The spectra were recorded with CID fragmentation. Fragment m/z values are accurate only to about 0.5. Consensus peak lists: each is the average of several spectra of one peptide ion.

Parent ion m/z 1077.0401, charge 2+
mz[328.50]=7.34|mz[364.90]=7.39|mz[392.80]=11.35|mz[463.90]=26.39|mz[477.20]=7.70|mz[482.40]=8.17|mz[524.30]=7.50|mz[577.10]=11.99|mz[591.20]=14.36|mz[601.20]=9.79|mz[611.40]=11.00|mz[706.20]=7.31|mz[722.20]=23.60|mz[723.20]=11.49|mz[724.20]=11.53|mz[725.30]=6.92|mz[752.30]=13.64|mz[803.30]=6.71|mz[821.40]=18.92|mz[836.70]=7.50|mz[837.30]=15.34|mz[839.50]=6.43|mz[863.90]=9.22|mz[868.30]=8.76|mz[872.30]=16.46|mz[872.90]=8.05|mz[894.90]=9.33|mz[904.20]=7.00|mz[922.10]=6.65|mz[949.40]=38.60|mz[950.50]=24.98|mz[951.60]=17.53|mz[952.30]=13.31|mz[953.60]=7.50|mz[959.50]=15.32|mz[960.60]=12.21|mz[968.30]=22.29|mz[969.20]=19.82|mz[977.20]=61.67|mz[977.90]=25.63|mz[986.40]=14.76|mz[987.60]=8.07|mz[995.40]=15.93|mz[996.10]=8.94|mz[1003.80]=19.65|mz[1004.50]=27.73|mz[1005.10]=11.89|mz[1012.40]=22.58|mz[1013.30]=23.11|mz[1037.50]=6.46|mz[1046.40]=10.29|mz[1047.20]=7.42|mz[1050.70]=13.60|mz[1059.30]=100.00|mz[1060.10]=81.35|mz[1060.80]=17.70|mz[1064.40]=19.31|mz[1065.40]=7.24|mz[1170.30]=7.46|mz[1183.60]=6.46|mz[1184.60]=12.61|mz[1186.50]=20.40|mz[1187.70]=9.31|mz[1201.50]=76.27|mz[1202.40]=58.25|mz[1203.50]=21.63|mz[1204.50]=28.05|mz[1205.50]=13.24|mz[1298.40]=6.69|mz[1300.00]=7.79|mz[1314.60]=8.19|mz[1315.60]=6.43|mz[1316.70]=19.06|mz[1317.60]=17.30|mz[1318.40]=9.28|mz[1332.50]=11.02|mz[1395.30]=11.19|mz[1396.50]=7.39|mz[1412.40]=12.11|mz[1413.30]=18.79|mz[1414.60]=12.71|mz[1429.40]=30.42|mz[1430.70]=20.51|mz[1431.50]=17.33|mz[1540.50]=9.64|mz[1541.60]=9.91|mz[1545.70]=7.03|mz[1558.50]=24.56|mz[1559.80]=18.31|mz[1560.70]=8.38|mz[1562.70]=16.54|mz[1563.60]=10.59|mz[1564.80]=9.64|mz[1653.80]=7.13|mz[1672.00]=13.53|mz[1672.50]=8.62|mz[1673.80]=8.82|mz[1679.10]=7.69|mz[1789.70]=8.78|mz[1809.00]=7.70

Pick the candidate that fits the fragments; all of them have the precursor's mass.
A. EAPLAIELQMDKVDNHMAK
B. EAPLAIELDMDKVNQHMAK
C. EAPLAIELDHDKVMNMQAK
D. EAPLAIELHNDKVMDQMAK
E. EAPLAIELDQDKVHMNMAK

EAPLAIELDHDKVMNMQAK, labeled C.

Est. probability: 0.99
Peak annotations:
1201.50 y10
977.20 y17++
1202.40 y10 iso1
949.40 y8
1429.40 y12
1204.50 b11
950.50 y8 iso1
1558.50 y13
722.20 y6
1012.40 y18++
1186.50 b11-H2O
1064.40 y9
821.40 y7
1562.70 b14
837.30 b8
591.20 y5
952.30 b9
1205.50 b11 iso1
1414.60 b13-NH3
724.20 b7
723.20 y6 iso1
1332.50 b12
1563.60 b14 iso1
1046.40 y9-H2O
1541.60 y13-NH3
601.20 y10++
1187.70 b11-H2O iso1
1789.70 b16-H2O
1314.60 b12-H2O
477.20 y4
706.20 b7-H2O
1065.40 y9 iso1
1653.80 y14-H2O
1545.70 b14-NH3
725.30 b7 iso1
803.30 y7-H2O
1298.40 y11-H2O
1183.60 y10-H2O